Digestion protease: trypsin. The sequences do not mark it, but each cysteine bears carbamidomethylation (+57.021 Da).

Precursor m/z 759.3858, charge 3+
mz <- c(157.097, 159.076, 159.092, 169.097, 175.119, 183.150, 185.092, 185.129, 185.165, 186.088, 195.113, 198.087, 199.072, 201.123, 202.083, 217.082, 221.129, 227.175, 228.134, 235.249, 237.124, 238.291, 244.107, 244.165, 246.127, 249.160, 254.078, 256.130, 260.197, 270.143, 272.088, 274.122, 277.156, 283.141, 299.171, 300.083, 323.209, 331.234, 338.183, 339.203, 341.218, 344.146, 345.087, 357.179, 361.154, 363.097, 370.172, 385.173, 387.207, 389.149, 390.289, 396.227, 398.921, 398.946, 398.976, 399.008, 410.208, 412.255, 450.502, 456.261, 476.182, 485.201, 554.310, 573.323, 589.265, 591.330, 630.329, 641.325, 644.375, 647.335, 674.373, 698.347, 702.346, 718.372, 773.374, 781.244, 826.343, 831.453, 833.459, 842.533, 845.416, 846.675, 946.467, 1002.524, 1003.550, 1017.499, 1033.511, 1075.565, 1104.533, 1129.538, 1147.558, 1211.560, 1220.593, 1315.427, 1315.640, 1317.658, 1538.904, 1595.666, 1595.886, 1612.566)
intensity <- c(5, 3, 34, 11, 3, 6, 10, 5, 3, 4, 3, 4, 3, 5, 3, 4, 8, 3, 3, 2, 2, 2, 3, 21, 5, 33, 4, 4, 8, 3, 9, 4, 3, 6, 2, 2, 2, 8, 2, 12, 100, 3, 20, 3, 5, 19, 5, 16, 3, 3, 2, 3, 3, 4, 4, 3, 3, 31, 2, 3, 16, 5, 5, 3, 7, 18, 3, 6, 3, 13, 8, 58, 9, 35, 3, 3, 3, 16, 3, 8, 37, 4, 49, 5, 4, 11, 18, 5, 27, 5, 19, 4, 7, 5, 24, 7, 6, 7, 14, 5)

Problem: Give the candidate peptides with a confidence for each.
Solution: YIKWPLQGWSATFGGGDAPPK (99%)

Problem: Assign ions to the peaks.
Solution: 341.218 y3 | 698.347 y8 | 946.467 y10 | 845.416 y9 | 159.092 imm W | 249.160 a2 | 412.255 y4 | 1104.533 y12 | 244.165 y2 | 591.330 b4 | 339.203 internal PLQ | 169.097 internal AP | 1017.499 y11 | 641.325 y7 | 186.088 internal QG | 630.329 b10++ | 573.323 b4-H2O | 195.113 internal PP | 396.227 internal PLQG | 159.076 internal SA | 456.261 b7-H2O++ | 244.107 internal GW | 277.156 b2 | 299.171 internal LQG | 323.209 y3-H2O

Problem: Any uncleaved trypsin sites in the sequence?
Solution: The count is 1, after K3.

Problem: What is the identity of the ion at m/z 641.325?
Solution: Ion: y7. m/z: 641.325. Corresponds to the last 7 residues (GGDAPPK), charge 1+.

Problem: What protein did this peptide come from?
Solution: Glutathione S-transferase class-mu 26 kDa isozyme (Smp_102070, P35661), residues 175 to 195 (shared; other genes: 1).